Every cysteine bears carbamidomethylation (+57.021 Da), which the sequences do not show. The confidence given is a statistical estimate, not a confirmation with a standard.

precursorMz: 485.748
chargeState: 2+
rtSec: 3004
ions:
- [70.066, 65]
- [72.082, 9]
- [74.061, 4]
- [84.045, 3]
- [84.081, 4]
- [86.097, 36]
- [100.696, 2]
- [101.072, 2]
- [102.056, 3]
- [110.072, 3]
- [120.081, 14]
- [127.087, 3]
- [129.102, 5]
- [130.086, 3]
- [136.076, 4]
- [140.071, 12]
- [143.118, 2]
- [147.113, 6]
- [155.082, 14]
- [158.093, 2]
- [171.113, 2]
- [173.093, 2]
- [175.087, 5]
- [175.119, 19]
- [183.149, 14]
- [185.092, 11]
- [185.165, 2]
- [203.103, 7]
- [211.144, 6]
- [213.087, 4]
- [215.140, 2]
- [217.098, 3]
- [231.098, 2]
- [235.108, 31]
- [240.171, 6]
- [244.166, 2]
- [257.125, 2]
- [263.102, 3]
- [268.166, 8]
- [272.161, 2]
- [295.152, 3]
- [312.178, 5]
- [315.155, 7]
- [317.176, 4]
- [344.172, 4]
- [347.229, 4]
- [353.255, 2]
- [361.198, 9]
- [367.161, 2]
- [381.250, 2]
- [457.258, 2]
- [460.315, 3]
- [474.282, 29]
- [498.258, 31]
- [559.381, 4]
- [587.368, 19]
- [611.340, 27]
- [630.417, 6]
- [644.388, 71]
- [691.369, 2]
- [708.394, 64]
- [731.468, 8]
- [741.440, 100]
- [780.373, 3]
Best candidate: DFPLWHR
ID confidence: 0.99
Calculated mass: 969.4821 Da | Bonds covered: 5 of 6 | Source protein: Probable nicotinate-nucleotide adenylyltransferase (nadD, A0A0B7H062) | Order taken from the database: D1-F2
Ion assignments:
70.066 P immonium
708.394 y5
86.097 L/I immonium
498.258 y3
235.108 a2
611.340 y4
175.119 y1
120.081 F immonium
183.149 int. PL-CO
211.144 int. PL
312.178 y2
110.072 H immonium
263.102 b2
295.152 y2-NH3
158.093 y1-NH3
691.369 y5-NH3
Apparently also in the isolation window: ETPGILWR, 2+, precursor 486.27. Ions: b2 231.098, y2 361.198, y3 474.282, y4 587.368, y5 644.388, y6 741.440

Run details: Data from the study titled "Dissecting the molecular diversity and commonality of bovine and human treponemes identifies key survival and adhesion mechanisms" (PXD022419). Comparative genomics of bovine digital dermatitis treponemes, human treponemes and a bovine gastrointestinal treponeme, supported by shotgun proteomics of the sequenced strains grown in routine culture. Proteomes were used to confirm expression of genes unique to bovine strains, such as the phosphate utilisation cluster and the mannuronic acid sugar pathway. Sample details: organism: Treponema phagedenis; material: cell pellet. Digestion protease: trypsin. The instrument used was Q Exactive.